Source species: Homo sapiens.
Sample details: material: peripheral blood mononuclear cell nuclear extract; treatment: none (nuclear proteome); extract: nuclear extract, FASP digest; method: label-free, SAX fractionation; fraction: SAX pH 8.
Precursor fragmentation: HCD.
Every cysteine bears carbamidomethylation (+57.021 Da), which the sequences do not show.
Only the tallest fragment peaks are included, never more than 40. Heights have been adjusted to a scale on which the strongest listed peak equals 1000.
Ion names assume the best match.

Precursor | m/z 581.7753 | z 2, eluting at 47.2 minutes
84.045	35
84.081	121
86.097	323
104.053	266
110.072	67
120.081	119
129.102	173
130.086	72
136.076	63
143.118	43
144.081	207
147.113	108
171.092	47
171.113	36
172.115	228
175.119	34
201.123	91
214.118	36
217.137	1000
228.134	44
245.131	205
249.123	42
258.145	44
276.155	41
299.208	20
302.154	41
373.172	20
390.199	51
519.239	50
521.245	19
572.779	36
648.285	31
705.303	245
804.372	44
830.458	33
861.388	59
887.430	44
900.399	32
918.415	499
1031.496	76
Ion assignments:
m/z 147.113: y1
m/z 276.155: y2
m/z 390.199: y3
m/z 519.239: y4
m/z 648.285: y5
m/z 705.303: y6
m/z 804.372: y7
m/z 861.388: y8
m/z 918.415: y9
m/z 1031.496: y10
m/z 245.131: b2
m/z 302.154: b3
m/z 129.102: y1-H2O
m/z 130.086: y1-NH3
m/z 258.145: y2-H2O
m/z 373.172: y3-NH3
m/z 900.399: y9-H2O
m/z 217.137: a2
m/z 143.118: int LG-CO
m/z 171.113: int LG
m/z 214.118: int GGV
m/z 228.134: int LGG
m/z 84.045: immonium E-H2O
m/z 84.081: immonium K-NH3
m/z 86.097: immonium L/I
m/z 104.053: immonium M
Putative peptide: MLGGVGEENEK
Confidence: high
PTMs: none | Error: +2.1 ppm | Bond coverage: 10 of 10 | From protein: Cytokine receptor-like factor 3 (CRLF3, Q8IUI8) | Order taken from the database: none